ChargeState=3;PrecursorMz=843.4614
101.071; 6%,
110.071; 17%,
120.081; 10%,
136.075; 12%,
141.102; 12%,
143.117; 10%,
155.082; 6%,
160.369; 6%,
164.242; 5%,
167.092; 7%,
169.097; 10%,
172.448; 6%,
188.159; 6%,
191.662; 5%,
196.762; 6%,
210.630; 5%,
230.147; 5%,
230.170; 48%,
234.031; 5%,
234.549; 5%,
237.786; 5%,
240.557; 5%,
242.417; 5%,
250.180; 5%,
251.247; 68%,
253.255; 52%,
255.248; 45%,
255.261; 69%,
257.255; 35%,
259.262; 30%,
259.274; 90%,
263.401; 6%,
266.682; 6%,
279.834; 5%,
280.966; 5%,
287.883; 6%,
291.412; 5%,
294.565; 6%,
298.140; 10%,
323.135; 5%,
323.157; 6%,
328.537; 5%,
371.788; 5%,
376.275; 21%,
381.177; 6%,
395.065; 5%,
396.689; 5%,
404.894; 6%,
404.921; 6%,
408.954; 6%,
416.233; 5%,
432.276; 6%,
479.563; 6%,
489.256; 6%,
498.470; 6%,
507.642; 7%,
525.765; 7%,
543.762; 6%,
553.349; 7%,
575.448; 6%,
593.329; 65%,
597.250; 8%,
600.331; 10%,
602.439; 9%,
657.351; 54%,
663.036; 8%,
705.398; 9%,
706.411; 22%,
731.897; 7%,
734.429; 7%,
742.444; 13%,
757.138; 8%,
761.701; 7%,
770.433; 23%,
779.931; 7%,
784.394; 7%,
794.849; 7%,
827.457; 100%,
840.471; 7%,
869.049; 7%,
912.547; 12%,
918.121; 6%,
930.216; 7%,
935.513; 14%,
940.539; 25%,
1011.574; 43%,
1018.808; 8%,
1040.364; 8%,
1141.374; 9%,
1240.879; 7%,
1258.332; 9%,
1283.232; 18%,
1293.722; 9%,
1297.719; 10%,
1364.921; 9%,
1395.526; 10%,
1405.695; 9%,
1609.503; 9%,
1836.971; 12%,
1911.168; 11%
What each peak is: immonium Q 101.07, tag ion 230.17, internal PAE 298.14, y1 376.28, y3 593.33, b5 600.33, b6 657.35, y4 706.41, a7 742.44, b7 770.43, b8 827.46, a9 912.55, y6 935.51, b9 940.54, b10 1011.57
Peptide call: [TMT6plex]-GAGQGGLGLAIDGPAETQIGC[Carbamidomethyl]K[TMT6plex]
How sure: 0.90
PTMs: a TMT 6/10/11-plex tag on the N-terminus, carbamidomethylation on C21 and a TMT 6/10/11-plex tag on K22
Monoisotopic mass: 2527.3470 Da
Precursor mass error: +6.1 ppm
Backbone bonds with an ion: 10 of 21
Source protein: Calponin-homology (CH) domain-containing protein (MGAL_10B092334B, A0A8B6CEG0)
Taxon: Mytilus galloprovincialis

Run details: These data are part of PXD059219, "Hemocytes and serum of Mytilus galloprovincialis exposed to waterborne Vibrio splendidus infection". This one is from Mytilus galloprovincialis. Conditions of this sample: run type: fraction series; material: hemocytes; tmt mix: 5 control and 5 Vibrio splendidus infected pools; fraction: high pH fraction 6. The digesting enzyme was trypsin. Mass spectrometer used: LTQ Orbitrap Elite.